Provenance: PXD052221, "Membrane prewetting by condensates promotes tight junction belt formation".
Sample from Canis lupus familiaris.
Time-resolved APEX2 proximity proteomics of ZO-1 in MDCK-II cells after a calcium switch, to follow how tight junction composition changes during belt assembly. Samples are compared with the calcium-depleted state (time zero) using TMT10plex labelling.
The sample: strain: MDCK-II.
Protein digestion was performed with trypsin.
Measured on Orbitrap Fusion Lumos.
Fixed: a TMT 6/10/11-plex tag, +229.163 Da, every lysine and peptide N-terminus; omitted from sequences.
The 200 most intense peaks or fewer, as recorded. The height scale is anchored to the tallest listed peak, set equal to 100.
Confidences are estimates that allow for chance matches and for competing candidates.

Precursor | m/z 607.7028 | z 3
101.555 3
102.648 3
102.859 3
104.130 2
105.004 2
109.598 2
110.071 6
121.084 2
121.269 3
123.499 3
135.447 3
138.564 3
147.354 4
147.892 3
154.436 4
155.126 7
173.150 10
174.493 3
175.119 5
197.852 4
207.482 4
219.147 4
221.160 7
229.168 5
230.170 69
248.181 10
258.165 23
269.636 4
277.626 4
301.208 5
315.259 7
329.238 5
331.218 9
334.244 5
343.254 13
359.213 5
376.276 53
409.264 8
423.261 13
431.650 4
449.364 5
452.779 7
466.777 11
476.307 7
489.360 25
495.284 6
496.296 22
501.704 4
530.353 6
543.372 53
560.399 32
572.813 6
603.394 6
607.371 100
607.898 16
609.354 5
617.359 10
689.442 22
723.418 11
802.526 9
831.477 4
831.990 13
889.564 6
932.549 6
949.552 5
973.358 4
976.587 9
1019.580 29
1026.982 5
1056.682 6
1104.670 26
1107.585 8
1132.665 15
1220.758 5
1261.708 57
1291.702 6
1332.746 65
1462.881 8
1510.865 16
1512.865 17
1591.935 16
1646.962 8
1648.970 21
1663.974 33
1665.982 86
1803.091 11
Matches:
1. EKESSLEAIK	confident
Modifications: only the fixed ones
Formula: C72[13C]12H144N15[15N]3O25
Bonds covered: 8 of 9
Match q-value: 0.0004
Source protein: CAP-Gly domain containing linker protein 1 (CLIP1, A0A8C0PT17)
Protein positions: 705-714
Order not shown by the fragments: K2-E3
Explained peaks:
m/z 230.170: tag ion
m/z 331.218: a1+
m/z 359.213: b1+
m/z 376.276: y1+
m/z 423.261: b3++
m/z 466.777: b4++
m/z 489.360: y2+
m/z 543.372: y3-NH3+
m/z 560.399: y3+
m/z 689.442: y4+
m/z 723.418: b9++
m/z 802.526: y5+
m/z 889.564: y6+
m/z 932.549: b4+
m/z 976.587: y7+
m/z 1019.580: b5+
m/z 1104.670: a6+
m/z 1132.665: b6+
m/z 1261.708: b7+
m/z 1332.746: b8+
m/z 1462.881: y9+